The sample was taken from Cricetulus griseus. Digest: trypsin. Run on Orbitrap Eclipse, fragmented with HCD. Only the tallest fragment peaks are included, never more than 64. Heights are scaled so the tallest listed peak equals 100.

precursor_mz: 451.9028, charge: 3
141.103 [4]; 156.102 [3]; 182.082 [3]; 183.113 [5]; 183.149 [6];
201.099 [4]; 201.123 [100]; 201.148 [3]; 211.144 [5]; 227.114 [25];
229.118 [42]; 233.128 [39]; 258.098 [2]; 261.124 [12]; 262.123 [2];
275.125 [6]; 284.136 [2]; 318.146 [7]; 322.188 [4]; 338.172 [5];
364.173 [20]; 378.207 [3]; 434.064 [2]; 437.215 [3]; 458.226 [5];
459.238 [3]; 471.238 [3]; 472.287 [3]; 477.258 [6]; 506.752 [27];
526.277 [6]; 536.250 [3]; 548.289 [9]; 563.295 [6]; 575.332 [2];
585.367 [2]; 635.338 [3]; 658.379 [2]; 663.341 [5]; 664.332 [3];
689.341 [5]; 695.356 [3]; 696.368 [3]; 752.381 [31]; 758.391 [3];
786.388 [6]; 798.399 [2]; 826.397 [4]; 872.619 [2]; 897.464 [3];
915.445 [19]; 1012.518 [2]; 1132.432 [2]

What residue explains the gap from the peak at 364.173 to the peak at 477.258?
The gap is 113.085, which matches leucine or isoleucine (L/I), residue mass 113.084.

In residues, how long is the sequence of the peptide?
Peptide length = 12 residues.

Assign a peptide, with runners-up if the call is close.
DLLPYGFAIHHA, high, 99%

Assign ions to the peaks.
LP-28 internal = 183.149, a2 = 201.123, LP internal = 211.144, y2 = 227.114, b2 = 229.118, PY-28 internal = 233.128, PY internal = 261.124, HH internal = 275.125, PYG internal = 318.146, AIH internal = 322.188, y9^3 = 338.172, y3 = 364.173, y8^2 = 458.226, y4 = 477.258, y9^2 = 506.752, PYGFA internal = 536.250, y5 = 548.289, y10^2 = 563.295, y6 = 695.356, y7 = 752.381, y8 = 915.445